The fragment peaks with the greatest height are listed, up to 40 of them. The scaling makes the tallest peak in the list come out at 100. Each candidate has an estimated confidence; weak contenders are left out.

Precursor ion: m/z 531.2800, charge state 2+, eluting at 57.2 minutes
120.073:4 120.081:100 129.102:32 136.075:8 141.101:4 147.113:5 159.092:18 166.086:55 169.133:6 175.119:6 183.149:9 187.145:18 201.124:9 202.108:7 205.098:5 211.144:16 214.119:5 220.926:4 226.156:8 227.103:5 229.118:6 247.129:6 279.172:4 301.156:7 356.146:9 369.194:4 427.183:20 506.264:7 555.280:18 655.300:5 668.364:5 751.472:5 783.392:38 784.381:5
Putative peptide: KPEEAIDLF (99%)
Formula: C49H76N10O16; Calculated monoisotopic mass: 1060.5441 Da; Mass error: +1.3 ppm
Explained peaks: imm. F 120.081, y(1) 166.086, int. ID-28 201.124, b(2) 226.156, int. PE 227.103, int. ID 229.118, y(2) 279.172, int. PEE 356.146, int. PEEA 427.183, b(5) 555.280, int. PEEAID 655.300, b(6) 668.364, b(7) 783.392

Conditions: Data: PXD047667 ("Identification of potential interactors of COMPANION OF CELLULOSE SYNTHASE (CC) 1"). The sample originates from Arabidopsis thaliana. The sample: material: seedlings; time: 10 days growth; medium: liquid half-strength Murashige and Skoog with 1% sucrose; extract: microsomal fraction, anti-GFP immunoprecipitation. Digestion of the proteins employed trypsin. Mass spectrometer Q Exactive HF, fragmentation HCD.